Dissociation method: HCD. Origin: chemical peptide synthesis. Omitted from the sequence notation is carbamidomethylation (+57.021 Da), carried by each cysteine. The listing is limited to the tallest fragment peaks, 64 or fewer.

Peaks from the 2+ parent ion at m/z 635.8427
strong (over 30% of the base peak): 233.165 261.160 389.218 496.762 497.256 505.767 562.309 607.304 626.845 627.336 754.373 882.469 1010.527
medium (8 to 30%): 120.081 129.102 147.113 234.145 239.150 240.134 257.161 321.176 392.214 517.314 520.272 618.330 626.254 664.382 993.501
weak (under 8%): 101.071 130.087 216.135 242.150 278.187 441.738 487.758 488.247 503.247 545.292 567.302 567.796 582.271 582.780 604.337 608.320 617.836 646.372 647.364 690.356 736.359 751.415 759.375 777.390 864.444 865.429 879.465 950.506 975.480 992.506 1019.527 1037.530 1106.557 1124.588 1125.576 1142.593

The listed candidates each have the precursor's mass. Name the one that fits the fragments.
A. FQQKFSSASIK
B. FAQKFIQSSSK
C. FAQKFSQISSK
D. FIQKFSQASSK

Chosen: D (FIQKFSQASSK). Tally of matched b and y ions: 3 for A, 7 for B, 7 for C and 19 for D.

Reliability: confident
Marked peaks:
- 101.07: immonium Q
- 120.08: immonium F
- 129.10: y1-H2O
- 130.09: y1-NH3
- 147.11: y1
- 216.14: y2-H2O
- 233.17: a2
- 234.15: y2
- 242.15: IQ internal
- 257.16: QK internal
- 261.16: b2
- 321.18: y3
- 389.22: b3
- 392.21: y4
- 441.74: y8++
- 496.76: y9-H2O++
- 497.26: y9-NH3++
- 503.25: y5-NH3
- 505.77: y9++
- 517.31: b4
- 520.27: y5
- 562.31: y10++
- 607.30: y6
- 627.34: precursor-NH3++
- 646.37: b5-H2O
- 664.38: b5
- 736.36: y7-H2O
- 751.42: b6
- 754.37: y7
- 879.47: b7
- 882.47: y8
- 950.51: b8
- 993.50: y9-NH3
- 1010.53: y9
- 1019.53: b9-H2O
- 1106.56: b10-H2O